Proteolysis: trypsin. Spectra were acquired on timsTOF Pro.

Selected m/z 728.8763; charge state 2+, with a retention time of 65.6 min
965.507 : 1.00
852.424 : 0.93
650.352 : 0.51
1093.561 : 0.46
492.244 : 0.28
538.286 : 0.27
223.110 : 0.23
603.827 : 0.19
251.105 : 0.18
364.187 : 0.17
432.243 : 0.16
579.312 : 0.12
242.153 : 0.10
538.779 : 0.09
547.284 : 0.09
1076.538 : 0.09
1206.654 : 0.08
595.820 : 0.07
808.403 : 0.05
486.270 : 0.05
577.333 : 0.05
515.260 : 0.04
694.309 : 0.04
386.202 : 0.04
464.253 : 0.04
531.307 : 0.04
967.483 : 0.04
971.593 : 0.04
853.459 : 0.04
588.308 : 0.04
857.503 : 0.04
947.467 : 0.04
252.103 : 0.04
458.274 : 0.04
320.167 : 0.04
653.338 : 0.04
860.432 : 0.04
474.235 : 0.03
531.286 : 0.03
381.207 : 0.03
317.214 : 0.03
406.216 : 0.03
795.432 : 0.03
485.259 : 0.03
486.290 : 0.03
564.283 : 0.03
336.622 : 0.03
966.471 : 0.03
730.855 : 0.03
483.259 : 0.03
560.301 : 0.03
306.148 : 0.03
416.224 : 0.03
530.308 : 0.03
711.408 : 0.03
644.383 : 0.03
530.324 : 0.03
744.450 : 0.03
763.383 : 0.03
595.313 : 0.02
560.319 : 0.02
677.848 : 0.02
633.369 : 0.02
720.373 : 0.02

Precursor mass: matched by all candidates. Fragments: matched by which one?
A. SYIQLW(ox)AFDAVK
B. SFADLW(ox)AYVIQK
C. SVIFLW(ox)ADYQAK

The answer is A. Matched b and y ions: 14 for A, 1 for B and 0 for C.

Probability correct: 90%
Fragment matches:
  223.110 a2
  251.105 b2
  317.214 y3
  364.187 b3
  432.243 y4
  464.253 a4
  474.235 b4-H2O
  483.259 y8^2
  492.244 b4
  515.260 internal QLW(ox)A
  538.286 y9-H2O^2
  538.779 y9-NH3^2
  547.284 y9^2
  579.312 y5
  588.308 b5-NH3
  595.313 y10-NH3^2
  603.827 y10^2
  650.352 y6
  720.373 precursor-NH3^2
  852.424 y7
  860.432 b7-H2O
  965.507 y8
  1076.538 y9-NH3
  1093.561 y9
  1206.654 y10